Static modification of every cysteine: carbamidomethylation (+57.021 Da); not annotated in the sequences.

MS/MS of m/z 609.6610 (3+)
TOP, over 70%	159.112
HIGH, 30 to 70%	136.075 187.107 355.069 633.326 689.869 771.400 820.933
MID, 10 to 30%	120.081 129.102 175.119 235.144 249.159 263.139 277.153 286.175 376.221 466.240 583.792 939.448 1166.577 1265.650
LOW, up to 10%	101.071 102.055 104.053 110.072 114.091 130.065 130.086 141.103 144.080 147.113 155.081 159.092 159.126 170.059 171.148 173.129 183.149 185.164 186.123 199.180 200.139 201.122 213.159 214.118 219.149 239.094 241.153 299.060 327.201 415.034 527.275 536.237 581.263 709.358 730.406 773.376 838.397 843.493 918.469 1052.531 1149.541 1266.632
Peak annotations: 175.119 y1, 466.240 y3, 581.263 y4, 709.358 y5, 838.397 y6, 939.448 y7, 1052.531 y8, 1166.577 y9, 583.792 y9^2+, 1265.650 y10, 633.326 y10^2+, 689.869 y11^2+, 771.400 y12^2+, 820.933 y13^2+, 187.107 b2, 286.175 b3, 1149.541 y9-NH3, 159.112 a2, 185.164 internal-LV-CO, 186.123 internal-VN-CO, 213.159 internal-LV, 214.118 internal-VN, 235.144 internal-VY-CO, 249.159 internal-YL-CO, 263.139 internal-VY, 277.153 internal-YL, 327.201 internal-LVN, 376.221 internal-VYL, 536.237 internal-EKDY, 101.071 imm. Q, 102.055 imm. E, 136.075 imm. Y
Ranked matches:
#1 SVVYLVNLTEKDYQR (prob. 99%)
Calculated mass: 1825.9574 Da | Error: +2.1 ppm | Intensity explained: 75% | Bonds covered: 12 of 14 | Neutral mass: 1825.961 Da | Order taken from the database: S1-V2, Y13-Q14

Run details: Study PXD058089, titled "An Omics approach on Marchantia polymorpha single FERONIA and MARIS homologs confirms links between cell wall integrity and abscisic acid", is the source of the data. Source organism: Marchantia polymorpha. Sample details: run type: fraction series; material: thallus with rhizoids; pooled conditions: Tak-1, Tak-2, Mpfer-1, Mpmri-1; extract: strong cation exchange fractionation; fraction: SCX fraction 8. The proteins were cleaved with trypsin. For these measurements the instrument was Q Exactive Plus and fragmentation was done by HCD.